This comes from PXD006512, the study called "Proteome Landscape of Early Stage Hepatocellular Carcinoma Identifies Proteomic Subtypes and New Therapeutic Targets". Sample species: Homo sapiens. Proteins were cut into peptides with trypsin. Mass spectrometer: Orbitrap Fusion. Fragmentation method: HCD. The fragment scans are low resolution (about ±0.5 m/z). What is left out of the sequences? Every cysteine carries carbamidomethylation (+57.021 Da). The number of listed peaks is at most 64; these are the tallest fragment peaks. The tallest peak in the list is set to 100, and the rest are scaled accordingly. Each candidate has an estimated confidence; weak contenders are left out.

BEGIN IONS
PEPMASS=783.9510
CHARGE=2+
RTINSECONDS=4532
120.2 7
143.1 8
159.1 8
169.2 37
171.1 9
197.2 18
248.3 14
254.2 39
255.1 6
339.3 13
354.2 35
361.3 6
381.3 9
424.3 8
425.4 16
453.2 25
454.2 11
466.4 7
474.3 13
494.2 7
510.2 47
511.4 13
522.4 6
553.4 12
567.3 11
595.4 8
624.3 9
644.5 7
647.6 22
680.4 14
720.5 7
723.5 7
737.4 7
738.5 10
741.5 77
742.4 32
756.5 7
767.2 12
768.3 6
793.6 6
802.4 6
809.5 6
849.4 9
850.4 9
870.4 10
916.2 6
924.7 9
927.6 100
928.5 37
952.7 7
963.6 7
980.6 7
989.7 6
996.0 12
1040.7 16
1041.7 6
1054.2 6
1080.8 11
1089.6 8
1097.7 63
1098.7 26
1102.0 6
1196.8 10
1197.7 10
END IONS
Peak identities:
ion	m/z
y2 +TK	248.3
y3 +L	361.3
y4 +L	474.3
y6 +GL	644.5
y7 +P	741.5
y9 +GE	927.6
y10 +L	1040.7
y11 +G	1097.7
y12 +V	1196.8
y13 2+ +P	647.6
b10	980.6
y7-H2O	723.5
b4-NH3	453.2
y7 iso1	742.4
y9 iso1	928.5
y10 iso1	1041.7
y11 iso1	1098.7
Peptide call: CIPVGLGEPGLLLTK, very high
Precursor error: +1.5 ppm | Matched intensity: 47% | Cleavages seen: 11 of 14 | Source protein: Long-chain fatty acid transport protein 5 (SLC27A5, Q9Y2P5) | Precursor neutral mass: 1565.887 Da | Specificity: one end was not made by the enzyme | Stretches of unproven order: C1-I2, G7-E8, T14-K15